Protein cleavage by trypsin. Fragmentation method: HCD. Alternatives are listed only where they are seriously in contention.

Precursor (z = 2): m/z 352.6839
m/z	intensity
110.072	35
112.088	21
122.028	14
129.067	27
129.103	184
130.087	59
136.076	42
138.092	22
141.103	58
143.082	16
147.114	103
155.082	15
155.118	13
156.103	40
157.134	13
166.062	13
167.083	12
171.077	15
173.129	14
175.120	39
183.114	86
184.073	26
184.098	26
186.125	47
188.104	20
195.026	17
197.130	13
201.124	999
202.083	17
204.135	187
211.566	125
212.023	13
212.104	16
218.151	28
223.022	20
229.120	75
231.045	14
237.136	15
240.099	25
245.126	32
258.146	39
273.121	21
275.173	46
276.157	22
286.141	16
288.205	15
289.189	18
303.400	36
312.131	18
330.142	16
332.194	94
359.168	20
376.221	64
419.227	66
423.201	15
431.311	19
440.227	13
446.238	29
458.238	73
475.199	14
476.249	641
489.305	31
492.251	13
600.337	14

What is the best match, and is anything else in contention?
- DLGSGAGK, 99%

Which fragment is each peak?
201.124 a2
476.249 y6
204.135 y2
129.103 y1-18
147.114 y1
332.194 y4
229.120 b2
458.238 y6-18
419.227 y5
130.087 y1-17
186.125 y2-18
275.173 y3
258.146 a3
129.067 int. GA
184.073 int. GSG-18
273.121 int. GSGA
202.083 int. GSG
286.141 b3

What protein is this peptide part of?
ATP synthase F1 subunit epsilon (CG13551, Q8SYU1), residues 28 to 35 (other genes whose proteins hold it: 1).

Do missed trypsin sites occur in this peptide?
No.